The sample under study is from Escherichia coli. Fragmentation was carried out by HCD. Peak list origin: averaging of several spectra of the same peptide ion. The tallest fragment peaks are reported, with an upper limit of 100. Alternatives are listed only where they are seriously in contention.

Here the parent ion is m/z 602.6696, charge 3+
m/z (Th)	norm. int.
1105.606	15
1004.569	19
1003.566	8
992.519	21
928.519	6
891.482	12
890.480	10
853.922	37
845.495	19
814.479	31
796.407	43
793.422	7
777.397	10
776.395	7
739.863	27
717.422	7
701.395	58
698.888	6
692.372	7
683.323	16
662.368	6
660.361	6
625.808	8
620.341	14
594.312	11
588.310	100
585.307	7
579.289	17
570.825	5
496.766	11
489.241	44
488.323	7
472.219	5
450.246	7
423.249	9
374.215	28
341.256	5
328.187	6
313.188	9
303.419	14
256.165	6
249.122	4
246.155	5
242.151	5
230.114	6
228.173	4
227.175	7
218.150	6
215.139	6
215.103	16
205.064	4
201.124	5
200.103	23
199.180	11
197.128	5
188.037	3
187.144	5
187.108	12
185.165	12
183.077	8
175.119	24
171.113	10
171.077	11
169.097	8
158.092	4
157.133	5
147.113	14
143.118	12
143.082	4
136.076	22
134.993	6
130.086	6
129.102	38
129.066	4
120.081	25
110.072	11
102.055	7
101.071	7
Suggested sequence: KVLFTQAGM(+15.99)LLVDQAR (confidence 99%)
Chemical formula: C80H136N22O23S; Theoretical neutral mass: 1804.9869 Da; Matched intensity: 41%; Bond coverage: 11 of 15; Protein: DNA-binding transcriptional dual regulator OxyR (oxyR, P0ACQ4); Position in protein: 54-69; Species: Escherichia coli; Order taken from the database: K1-V2, T5-G8
Interpreted peaks: 101.071: imm. Q; 120.081: imm. F; 158.092: y1-NH3; 175.119: y1; 228.173: b2; 246.155: y2; 328.187: int. LVD; 341.256: b3; 374.215: y3; 423.249: b8++; 472.219: y4-NH3; 488.323: b4; 489.241: y4; 496.766: b9++; 588.310: y5; 701.395: y6; 814.479: y7; 845.495: b8; 928.519: b9-CH4SO; 992.519: b9; 1105.606: b10